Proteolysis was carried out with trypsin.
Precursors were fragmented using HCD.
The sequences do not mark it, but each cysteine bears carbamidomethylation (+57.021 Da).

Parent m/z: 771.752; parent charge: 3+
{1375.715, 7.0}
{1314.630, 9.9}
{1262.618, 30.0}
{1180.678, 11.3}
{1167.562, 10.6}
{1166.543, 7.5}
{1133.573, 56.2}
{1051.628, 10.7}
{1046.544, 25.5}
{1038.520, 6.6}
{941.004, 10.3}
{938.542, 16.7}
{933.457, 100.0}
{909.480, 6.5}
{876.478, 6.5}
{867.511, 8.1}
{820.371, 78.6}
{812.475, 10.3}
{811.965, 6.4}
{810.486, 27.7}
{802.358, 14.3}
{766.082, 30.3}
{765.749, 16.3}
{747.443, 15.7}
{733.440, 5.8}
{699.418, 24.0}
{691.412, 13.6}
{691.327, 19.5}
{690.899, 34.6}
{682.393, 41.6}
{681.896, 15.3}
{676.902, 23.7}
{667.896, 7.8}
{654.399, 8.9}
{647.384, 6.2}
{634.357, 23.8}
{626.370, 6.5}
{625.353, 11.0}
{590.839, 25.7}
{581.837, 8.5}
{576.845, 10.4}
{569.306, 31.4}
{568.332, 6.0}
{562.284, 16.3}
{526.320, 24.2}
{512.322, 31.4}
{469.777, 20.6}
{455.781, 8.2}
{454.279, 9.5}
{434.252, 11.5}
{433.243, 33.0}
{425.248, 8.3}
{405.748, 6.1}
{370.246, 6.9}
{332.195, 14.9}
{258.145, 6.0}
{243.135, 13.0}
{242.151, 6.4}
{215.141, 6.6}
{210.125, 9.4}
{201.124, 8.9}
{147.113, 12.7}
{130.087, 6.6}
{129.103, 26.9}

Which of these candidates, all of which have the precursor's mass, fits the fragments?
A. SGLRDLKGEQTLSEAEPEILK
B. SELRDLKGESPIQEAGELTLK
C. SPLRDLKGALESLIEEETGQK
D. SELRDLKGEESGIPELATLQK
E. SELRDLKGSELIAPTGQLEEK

Answer: C, SPLRDLKGALESLIEEETGQK. Matches among the b and y ions: 2 for A, 1 for B, 30 for C, 1 for D and 1 for E.

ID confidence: confident
What each peak is:
y8 933.46
y7 820.37
y10 1133.57
b6 682.39
b13++ 690.90
y4 433.24
b5 569.31
precursor-NH3+++ 766.08
y11 1262.62
b7 810.49
y1-H2O 129.10
b11++ 590.84
y9 1046.54
b10++ 526.32
b12++ 634.36
b9++ 469.78
y6 691.33
b9 938.54
y5 562.28
precursor-H2O+++ 765.75
b14++ 747.44
b13-H2O++ 681.90
y3 332.20
y7-H2O 802.36
internal LE 243.14
y1 147.11
b8++ 434.25
b11 1180.68
b12-H2O++ 625.35
b10 1051.63
b17++ 941.00
b4 454.28
a6 654.40
internal SL 201.12
b11-H2O++ 581.84
b8-H2O++ 425.25
b8 867.51
y12 1375.72
internal LKGA 370.25
y1-NH3 130.09
internal LE-CO 215.14
b16++ 876.48
b15++ 811.97
internal GAL 242.15
b7++ 405.75
y2-NH3 258.15